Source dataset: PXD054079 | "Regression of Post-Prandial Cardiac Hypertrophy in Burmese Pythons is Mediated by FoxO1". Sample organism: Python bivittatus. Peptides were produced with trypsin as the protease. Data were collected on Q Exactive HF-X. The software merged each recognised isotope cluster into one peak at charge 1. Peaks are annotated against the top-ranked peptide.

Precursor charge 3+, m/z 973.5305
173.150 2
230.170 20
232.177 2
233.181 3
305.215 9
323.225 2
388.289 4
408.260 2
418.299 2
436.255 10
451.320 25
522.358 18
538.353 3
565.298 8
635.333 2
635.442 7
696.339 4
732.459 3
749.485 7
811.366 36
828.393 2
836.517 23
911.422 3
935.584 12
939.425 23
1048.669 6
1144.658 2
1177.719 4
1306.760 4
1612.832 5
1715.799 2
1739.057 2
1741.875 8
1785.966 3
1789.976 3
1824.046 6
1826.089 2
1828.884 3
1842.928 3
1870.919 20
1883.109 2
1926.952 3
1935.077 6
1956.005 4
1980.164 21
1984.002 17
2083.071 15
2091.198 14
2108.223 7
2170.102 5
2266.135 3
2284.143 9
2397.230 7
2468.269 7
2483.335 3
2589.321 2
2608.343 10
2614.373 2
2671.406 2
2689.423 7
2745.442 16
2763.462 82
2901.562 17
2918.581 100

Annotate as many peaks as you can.
305.215 is intact tag, 408.260 is a1, 436.255 is b1, 451.320 is y1, 522.358 is y2, 565.298 is b2, 635.442 is y3, 696.339 is b3, 732.459 is y4-NH3, 749.485 is y4, 811.366 is b4, 836.517 is y5, 911.422 is a5, 935.584 is y6, 939.425 is b5, 1048.669 is y7, 1177.719 is y8, 1306.760 is y9, 1612.832 is b9, 1739.057 is y10, 1741.875 is b10, 1826.089 is y11, 1842.928 is a11, 1870.919 is b11, 1883.109 is y12, 1956.005 is a12, 1980.164 is y13, 1984.002 is b12, 2083.071 is b13, 2091.198 is y14-NH3, 2108.223 is y14, 2170.102 is b14, 2266.135 is b15-H2O, 2284.143 is b15, 2397.230 is b16, 2468.269 is b17, 2483.335 is y17, 2918.581 is prec

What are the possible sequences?
1. (tmtpro)-MEMDQPGSK(tmtpro)EEIVSNLAK(tmtpro) (prob. 0.99)

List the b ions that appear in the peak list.
b1, b2, b3, b4, b5, b9, b10, b11, b12, b13, b14, b15, b16 and b17.

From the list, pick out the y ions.
y1, y2, y3, y4, y5, y6, y7, y8, y9, y10, y11, y12, y13, y14 and y17.